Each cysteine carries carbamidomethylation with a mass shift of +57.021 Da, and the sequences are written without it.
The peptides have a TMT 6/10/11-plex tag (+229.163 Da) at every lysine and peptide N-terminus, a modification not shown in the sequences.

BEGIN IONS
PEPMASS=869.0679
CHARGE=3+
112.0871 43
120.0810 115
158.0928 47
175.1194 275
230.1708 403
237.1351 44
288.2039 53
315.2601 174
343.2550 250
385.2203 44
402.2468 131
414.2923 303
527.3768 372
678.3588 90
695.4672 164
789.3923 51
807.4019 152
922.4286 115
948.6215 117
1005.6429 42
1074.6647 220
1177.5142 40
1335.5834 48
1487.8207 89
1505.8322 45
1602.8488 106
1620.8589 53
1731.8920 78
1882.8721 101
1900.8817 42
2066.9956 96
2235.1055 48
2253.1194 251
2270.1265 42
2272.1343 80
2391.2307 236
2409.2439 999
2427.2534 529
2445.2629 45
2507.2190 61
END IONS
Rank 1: IALPAPRGS(+79.97)GTAS(+79.97)DDEFENLR
Match confidence: favoured, 80%
Also possible: IALPAPRGS(+79.97)GT(+79.97)ASDDEFENLR (outside chance, 15%)
Same sequence; the site is what is uncertain.
Organism: Homo sapiens
Precursor neutral mass: 2604.182 Da
What each peak is for the first candidate: 230.1708 -> whole tag; 527.3768 -> b3; 414.2923 -> b2; 175.1194 -> y1; 343.2550 -> b1; 1074.6647 -> b9-H3PO4; 315.2601 -> a1; 695.4672 -> b5; 807.4019 -> y6; 402.2468 -> y3; 948.6215 -> b7; 922.4286 -> y7; 120.0810 -> immonium F; 678.3588 -> y5; 288.2039 -> y2; 789.3923 -> y6-H2O; 1335.5834 -> y12-H3PO4; 158.0928 -> y1-NH3; 385.2203 -> y3-NH3; 112.0871 -> immonium R-NH3; 1005.6429 -> b8; 1177.5142 -> y10-H3PO4

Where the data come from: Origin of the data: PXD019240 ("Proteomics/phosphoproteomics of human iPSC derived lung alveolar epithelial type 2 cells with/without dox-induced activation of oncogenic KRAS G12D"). Species: Homo sapiens. Experimental condition: strain: iPSC line with NKX2-1 GFP and SFTPC tdTomato reporters; material: iPSC-derived alveolar epithelial type 2 cells; genotype: doxycycline-inducible KRAS G12D in AAVS1; extract: phosphopeptide enrichment; tmt mix: doxycycline vs vehicle. Digested with trypsin. MS used: Q Exactive HF-X. Fragment m/z values are singly charged equivalents where a charge could be assigned, and as recorded otherwise.